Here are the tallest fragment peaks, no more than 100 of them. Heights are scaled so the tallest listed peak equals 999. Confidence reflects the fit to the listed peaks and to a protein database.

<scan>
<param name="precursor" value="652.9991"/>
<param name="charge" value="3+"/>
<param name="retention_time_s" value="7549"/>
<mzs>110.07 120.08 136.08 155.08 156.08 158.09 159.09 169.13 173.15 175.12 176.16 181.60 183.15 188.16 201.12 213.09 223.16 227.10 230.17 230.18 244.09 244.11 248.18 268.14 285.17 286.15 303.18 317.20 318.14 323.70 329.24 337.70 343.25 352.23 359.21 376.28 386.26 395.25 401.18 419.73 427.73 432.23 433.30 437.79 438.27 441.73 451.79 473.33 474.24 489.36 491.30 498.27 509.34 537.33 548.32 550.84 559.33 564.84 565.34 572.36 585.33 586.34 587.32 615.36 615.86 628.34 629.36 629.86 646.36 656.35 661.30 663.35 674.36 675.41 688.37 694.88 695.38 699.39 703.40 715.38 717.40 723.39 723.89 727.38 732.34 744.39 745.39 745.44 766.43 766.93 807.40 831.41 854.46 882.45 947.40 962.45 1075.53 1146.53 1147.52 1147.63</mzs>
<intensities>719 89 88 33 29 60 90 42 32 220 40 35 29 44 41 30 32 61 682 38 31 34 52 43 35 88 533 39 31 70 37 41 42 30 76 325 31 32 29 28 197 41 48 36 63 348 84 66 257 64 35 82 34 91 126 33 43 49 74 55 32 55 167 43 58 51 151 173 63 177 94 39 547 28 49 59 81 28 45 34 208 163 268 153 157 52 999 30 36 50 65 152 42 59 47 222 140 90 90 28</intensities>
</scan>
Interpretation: [TMT6plex]-EDLSAHLMVAGWDQR [very strong, 99%]
Chemical formula: C82[13C]4H134N23[15N]O26S; Bond coverage: 12 of 14; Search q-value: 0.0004
Ion assignments: 175.12 [y1]; 303.18 [y2]; 661.30 [y5]; 732.34 [y6]; 831.41 [y7]; 962.45 [y8]; 1075.53 [y9]; 359.21 [b1]; 474.24 [b2]; 587.32 [b3]; 674.36 [b4]; 745.39 [b5]; 882.45 [b6]; 441.73 [b6++]; 498.27 [b7++]; 158.09 [y1-NH3]; 285.17 [y2-H2O]; 286.15 [y2-NH3]; 401.18 [y3-NH3]; 656.35 [b4-H2O]; 727.38 [b5-H2O]; 559.33 [a3]; 646.36 [a4]; 717.40 [a5]; 854.46 [a6]; 201.12 [int(LS)]; 244.09 [int(DQ)]; 244.11 [int(GW)]; 110.07 [Imm-H]; 159.09 [Imm-W]; 230.17 [intact tag]

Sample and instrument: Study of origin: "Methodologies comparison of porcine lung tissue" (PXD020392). Species of origin: Sus scrofa domesticus. Recorded for this sample: material: lung tissue; tmt mix: control and hydrogen sulfide inhalation lung samples; fraction: fraction 4. Digest: trypsin. Spectra were recorded on Orbitrap Fusion Lumos using HCD fragmentation.